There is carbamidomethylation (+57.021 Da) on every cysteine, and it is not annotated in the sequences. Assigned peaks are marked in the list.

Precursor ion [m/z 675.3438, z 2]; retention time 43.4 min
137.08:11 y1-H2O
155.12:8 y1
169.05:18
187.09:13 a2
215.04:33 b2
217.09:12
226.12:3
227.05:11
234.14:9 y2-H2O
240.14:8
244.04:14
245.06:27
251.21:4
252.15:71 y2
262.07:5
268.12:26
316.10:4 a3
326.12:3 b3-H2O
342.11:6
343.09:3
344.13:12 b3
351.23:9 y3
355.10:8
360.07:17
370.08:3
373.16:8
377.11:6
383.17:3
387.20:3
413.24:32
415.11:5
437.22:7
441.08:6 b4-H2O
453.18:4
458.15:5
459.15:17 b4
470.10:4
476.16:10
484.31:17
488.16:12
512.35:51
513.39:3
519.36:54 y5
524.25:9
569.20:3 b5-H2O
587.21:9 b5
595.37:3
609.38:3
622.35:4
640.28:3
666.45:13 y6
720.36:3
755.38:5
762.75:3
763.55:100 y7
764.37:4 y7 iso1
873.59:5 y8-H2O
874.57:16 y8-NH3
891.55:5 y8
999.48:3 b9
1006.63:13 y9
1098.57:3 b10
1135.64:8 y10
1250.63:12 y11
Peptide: VDEDQPFPAVPK[+8.0142] [99%]
Calculated monoisotopic mass: 1348.6754 Da
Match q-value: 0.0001
Source protein: Beta-galactosidase (lacZ, P00722)
Protein positions: 507-518
Measured neutral mass: 1348.673 Da
Residues whose order the peaks leave open: P8-A9

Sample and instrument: organism=Homo sapiens. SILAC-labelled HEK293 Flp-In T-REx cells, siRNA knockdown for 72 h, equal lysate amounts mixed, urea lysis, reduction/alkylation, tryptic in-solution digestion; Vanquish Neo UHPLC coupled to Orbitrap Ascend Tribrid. Sample details: strain: HEK293 Flp-In T-REx; material: whole cell lysate; medium: SILAC DMEM high glucose with 10% dialyzed FBS; time: 72 h after siRNA transfection; silac mix: TRABD siRNA versus non-targeting siRNA. Digestion: trypsin. Instrument: Orbitrap Ascend; fragmentation: HCD. Fragment m/z values are accurate only to about 0.5.